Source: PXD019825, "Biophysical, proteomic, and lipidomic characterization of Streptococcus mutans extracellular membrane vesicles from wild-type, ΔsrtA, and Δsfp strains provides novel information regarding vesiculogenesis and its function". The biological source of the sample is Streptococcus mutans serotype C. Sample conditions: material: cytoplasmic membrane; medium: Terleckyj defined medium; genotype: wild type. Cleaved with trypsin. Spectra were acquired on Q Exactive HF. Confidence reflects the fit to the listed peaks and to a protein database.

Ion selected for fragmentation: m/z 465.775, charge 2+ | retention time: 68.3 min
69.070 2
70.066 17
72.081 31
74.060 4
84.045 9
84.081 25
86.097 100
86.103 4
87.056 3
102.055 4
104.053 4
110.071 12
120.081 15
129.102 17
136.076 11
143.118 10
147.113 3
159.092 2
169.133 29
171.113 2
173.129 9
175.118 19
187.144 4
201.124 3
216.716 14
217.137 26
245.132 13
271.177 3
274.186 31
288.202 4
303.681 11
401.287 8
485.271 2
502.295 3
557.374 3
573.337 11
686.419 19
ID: LMIALDVR, 0.99
Observed mass: 929.535 Da; Residues the ladder does not order: L1-M2, L5-D6
Interpreted peaks:
72.08,immonium V
86.10,immonium L/I
104.05,immonium M
175.12,y1
217.14,a2
245.13,b2
274.19,y2
485.27,y4-17
502.30,y4
573.34,y5
686.42,y6